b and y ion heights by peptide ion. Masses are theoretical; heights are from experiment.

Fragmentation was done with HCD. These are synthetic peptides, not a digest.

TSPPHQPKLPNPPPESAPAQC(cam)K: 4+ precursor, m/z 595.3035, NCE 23
* peak 147.113 / 1 y1
* peak 189.087 / 15 b2
* peak 302.150 / 79 y5²⁺
* peak 307.143 / 2 y2
* peak 324.659 / 1 b6²⁺
* peak 337.668 / 6 y6²⁺
* peak 381.184 / 2 y7²⁺
* peak 399.884 / 1 b11³⁺
* peak 432.235 / 15 b12³⁺
* peak 435.202 / 2 y3
* peak 464.586 / 12 b13³⁺
* peak 493.775 / 1 b9²⁺
* peak 494.232 / 2 y9²⁺
* peak 496.937 / 1 b14³⁺
* peak 506.239 / 5 y4
* peak 520.251 / 1 b5
* peak 539.951 / 5 b15³⁺
* peak 542.758 / 8 y10²⁺
* peak 545.284 / 2 y15³⁺
* peak 568.962 / 9 b16³⁺
* peak 577.635 / 1 y16³⁺
* peak 591.285 / 37 y11²⁺
* peak 592.641 / 2 b17³⁺
* peak 599.322 / 52 b11²⁺
* peak 603.292 / 100 y5
* peak 647.849 / 12 b12²⁺
* peak 674.329 / 5 y6
* peak 696.375 / 7 b13²⁺
* peak 698.358 / 2 y19³⁺
* peak 730.709 / 21 y20³⁺
* peak 761.361 / 13 y7
* peak 809.423 / 14 b15²⁺
* peak 852.939 / 19 b16²⁺
* peak 865.948 / 1 y16²⁺
* peak 888.457 / 29 b17²⁺
* peak 890.404 / 3 y8
* peak 986.542 / 1 b9
* peak 987.456 / 19 y9
* peak 1084.509 / 4 y10
* peak 1197.637 / 2 b11

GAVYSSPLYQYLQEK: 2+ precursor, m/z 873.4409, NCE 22
* peak 147.113 / 3 y1
* peak 228.134 / 38 b3
* peak 276.155 / 8 y2
* peak 391.198 / 13 b4
* peak 404.214 / 13 y3
* peak 478.230 / 16 b5
* peak 517.298 / 9 y4
* peak 565.262 / 24 b6
* peak 591.314 / 11 y9²⁺
* peak 634.830 / 8 y10²⁺
* peak 662.314 / 1 b7
* peak 678.346 / 1 y11²⁺
* peak 680.361 / 12 y5
* peak 759.877 / 28 y12²⁺
* peak 775.398 / 4 b8
* peak 808.420 / 13 y6
* peak 809.412 / 12 y13²⁺
* peak 938.462 / 5 b9
* peak 971.483 / 14 y7
* peak 1066.520 / 4 b10
* peak 1084.567 / 4 y8
* peak 1181.620 / 100 y9
* peak 1229.584 / 2 b11
* peak 1268.652 / 39 y10
* peak 1342.668 / 4 b12
* peak 1355.684 / 43 y11
* peak 1470.726 / 2 b13
* peak 1518.747 / 15 y12
* peak 1599.769 / 2 b14

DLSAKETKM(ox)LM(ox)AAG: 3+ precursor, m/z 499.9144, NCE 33
* peak 147.076 / 55 y2
* peak 218.114 / 8 y3
* peak 229.118 / 100 b2
* peak 258.145 / 2 b5²⁺
* peak 316.150 / 19 b3
* peak 365.149 / 3 y4
* peak 373.190 / 2 b7²⁺
* peak 387.187 / 6 b4
* peak 437.237 / 6 b8²⁺
* peak 510.755 / 5 b9²⁺
* peak 515.282 / 3 b5
* peak 556.278 / 13 y10²⁺
* peak 567.297 / 31 b10²⁺
* peak 591.797 / 6 y11²⁺
* peak 635.312 / 33 y12²⁺
* peak 640.815 / 20 b11²⁺
* peak 644.325 / 49 b6
* peak 676.333 / 22 b12²⁺
* peak 745.373 / 11 b7
* peak 854.411 / 6 y8
* peak 873.468 / 18 b8
* peak 983.454 / 5 y9

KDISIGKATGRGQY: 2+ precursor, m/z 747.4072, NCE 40
* peak 182.081 / 14 y1
* peak 244.129 / 33 b2
* peak 357.213 / 14 b3
* peak 444.245 / 13 b4
* peak 469.246 / 8 y9²⁺
* peak 523.262 / 3 y4
* peak 557.329 / 4 b5
* peak 569.304 / 9 y11²⁺
* peak 580.284 / 15 y5
* peak 625.846 / 4 y12²⁺
* peak 656.870 / 4 b13²⁺
* peak 681.331 / 20 y6
* peak 752.369 / 45 y7
* peak 880.464 / 16 y8
* peak 937.485 / 100 y9
* peak 1050.569 / 27 y10
* peak 1137.601 / 51 y11
* peak 1250.685 / 9 y12
* peak 1365.712 / 9 y13

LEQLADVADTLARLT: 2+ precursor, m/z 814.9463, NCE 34
* peak 120.066 / 1 y1
* peak 233.150 / 2 y2
* peak 243.134 / 46 b2
* peak 371.193 / 100 b3
* peak 389.251 / 14 y3
* peak 460.288 / 19 y4
* peak 484.277 / 13 b4
* peak 555.314 / 5 b5
* peak 573.372 / 11 y5
* peak 670.341 / 6 b6
* peak 674.420 / 53 y6
* peak 698.875 / 1 b13²⁺
* peak 769.409 / 3 b7
* peak 789.446 / 33 y7
* peak 860.484 / 82 y8
* peak 959.552 / 49 y9
* peak 1074.579 / 74 y10
* peak 1145.616 / 91 y11
* peak 1258.700 / 36 y12
* peak 1386.759 / 8 y13
* peak 1396.743 / 1 b13
* peak 1515.801 / 1 y14

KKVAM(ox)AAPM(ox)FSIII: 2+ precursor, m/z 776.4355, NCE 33
* peak 132.102 / 4 y1
* peak 245.186 / 52 y2
* peak 257.197 / 5 b2
* peak 356.266 / 5 b3
* peak 358.710 / 3 b7²⁺
* peak 407.236 / 7 b8²⁺
* peak 427.303 / 5 b4
* peak 480.754 / 40 b9²⁺
* peak 554.288 / 38 b10²⁺
* peak 574.338 / 6 b5
* peak 592.370 / 2 y5
* peak 597.804 / 100 b11²⁺
* peak 654.346 / 43 b12²⁺
* peak 710.888 / 12 b13²⁺
* peak 716.412 / 57 b7
* peak 813.465 / 4 b8
* peak 836.459 / 4 y7
* peak 960.501 / 14 b9
* peak 1107.569 / 6 b10
* peak 1125.568 / 2 y10
* peak 1194.601 / 13 b11
* peak 1307.685 / 16 b12